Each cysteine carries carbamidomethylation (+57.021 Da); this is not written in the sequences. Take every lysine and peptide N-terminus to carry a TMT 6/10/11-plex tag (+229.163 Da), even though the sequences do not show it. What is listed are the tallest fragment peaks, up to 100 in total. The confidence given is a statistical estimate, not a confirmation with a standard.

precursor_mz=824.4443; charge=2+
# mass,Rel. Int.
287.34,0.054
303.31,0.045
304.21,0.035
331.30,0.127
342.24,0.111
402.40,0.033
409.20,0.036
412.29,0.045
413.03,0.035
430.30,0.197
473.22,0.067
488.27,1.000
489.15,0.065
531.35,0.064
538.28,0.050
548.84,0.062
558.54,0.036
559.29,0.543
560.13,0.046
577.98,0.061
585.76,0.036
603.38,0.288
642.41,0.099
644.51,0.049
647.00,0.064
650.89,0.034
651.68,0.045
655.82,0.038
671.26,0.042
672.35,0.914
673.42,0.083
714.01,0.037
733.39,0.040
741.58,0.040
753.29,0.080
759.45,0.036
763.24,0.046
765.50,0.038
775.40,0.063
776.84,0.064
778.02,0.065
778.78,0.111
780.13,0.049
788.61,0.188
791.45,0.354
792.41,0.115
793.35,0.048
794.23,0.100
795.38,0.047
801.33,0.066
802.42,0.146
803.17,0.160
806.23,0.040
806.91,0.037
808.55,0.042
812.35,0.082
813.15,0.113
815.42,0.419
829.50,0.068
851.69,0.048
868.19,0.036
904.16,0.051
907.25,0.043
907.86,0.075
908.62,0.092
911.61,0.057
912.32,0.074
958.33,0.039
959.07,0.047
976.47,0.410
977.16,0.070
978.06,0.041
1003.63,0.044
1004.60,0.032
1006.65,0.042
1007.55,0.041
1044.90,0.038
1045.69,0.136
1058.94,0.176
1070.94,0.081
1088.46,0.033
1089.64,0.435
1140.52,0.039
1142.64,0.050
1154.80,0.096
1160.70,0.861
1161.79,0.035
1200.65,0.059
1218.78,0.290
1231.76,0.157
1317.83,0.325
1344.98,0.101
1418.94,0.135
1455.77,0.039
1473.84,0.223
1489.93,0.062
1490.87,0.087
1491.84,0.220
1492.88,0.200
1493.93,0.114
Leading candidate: TVELFPQ[+0.9840]DAIER 0.98
Mods: deamidation on Q7
Calculated mass: 1646.8718 Da
Error: +1.3 ppm
Source protein: Alanine transaminase (PAPYR_3344, A0ABQ8UMD4)
Residues: 86-97
Taxon: Paratrimastix pyriformis
Interpreted peaks: a1 303.31 | b1 331.30 | a2 402.40 | b2-H2O 412.29 | b2 430.30 | y4 488.27 | y4 13C 489.15 | a3 531.35 | b3 559.29 | b3 13C 560.13 | y5 603.38 | a4 644.51 | b4 672.35 | b4 13C 673.42 | a5 791.45 | parent-H2O++ 815.42 | y7 829.50 | y8 976.47 | b7 1045.69 | y9 1089.64 | b8-H2O 1142.64 | b8 1160.70 | b8 13C 1161.79 | y10-H2O 1200.65 | y10 1218.78 | b9 1231.76 | y11 1317.83 | b10 1344.98 | b11-H2O 1455.77 | b11 1473.84

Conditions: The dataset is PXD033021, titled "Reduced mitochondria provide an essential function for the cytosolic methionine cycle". Sample species: Paratrimastix pyriformis. Sample conditions: material: cells; tmt channels: differential centrifugation subcellular fractions (LOPIT). Proteins were digested with trypsin. MS instrument: Orbitrap Fusion | fragmentation: CID. Expect fragment mass errors of up to 0.5 m/z.